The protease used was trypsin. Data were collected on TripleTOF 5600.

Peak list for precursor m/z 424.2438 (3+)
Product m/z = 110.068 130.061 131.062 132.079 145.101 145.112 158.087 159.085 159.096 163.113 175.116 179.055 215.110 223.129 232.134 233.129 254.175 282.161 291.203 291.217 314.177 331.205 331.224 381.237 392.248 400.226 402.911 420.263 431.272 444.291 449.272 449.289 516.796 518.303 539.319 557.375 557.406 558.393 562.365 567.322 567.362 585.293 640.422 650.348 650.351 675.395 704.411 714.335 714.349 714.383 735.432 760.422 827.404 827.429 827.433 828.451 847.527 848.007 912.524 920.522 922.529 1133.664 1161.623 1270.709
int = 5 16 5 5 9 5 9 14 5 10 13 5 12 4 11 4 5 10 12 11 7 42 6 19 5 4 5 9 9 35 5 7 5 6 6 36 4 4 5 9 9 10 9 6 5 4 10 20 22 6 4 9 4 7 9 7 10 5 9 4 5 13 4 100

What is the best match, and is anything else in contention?
[+144.1021]-HVWM[+15.9949]LIVGR
Conf.: 99%
Lower-ranked matches: none close

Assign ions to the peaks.
175.12 (y1), 215.11 (y2-17), 254.18 (a1), 314.18 (y3-17), 331.21 (y3), 381.24 (b2), 402.91 (precursor-64^3), 444.29 (y4), 539.32 (a3), 557.38 (y5), 650.35 (b4-64), 704.41 (y6), 714.35 (b4), 827.43 (b5), 1270.71 (precursor)

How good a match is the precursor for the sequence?
We calculate m/z 424.2452, so the error is -3.3 ppm.

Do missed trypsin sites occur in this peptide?
None were missed.